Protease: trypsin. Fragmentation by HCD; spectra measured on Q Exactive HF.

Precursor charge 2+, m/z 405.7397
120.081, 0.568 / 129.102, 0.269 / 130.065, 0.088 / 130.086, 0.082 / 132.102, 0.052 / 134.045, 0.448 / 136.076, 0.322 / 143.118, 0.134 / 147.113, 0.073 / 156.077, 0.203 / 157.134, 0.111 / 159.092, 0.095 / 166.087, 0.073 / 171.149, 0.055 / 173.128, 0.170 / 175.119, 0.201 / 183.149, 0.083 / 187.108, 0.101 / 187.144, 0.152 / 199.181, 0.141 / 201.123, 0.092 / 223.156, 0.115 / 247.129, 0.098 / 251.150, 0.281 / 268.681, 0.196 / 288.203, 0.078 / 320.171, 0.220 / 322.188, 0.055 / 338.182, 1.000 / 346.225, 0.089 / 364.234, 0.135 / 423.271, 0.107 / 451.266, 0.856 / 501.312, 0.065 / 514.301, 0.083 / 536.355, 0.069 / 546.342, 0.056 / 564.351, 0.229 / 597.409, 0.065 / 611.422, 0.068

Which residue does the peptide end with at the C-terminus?
It is aspartate (D).

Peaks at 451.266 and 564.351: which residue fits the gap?
The peaks are 113.085 apart, matching leucine or isoleucine (L/I) with residue mass 113.084.

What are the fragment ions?
y1 +D = 134.045; y2 +L = 247.129; b2 +SI = 201.123; b3 +H = 338.182; b4 +I = 451.266; b5 +I = 564.351; b3-H2O = 320.171; b5-H2O = 546.342; a2 = 173.128; a4 = 423.271; a5 = 536.355; internal IH-CO = 223.156; internal IH = 251.150; internal IHI = 364.234

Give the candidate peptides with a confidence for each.
SIHIILD
Confidence: highly likely, 95%
Could also be: none

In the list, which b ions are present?
b2, b3, b4 and b5.

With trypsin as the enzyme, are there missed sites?
None present.

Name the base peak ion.
Identity of m/z 338.182: b3 - the first 3 residues (SIH), charge 1+.

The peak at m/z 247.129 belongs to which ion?
The peak at m/z 247.129 comes from y2, that is, the last 2 residues (LD), charge 1+.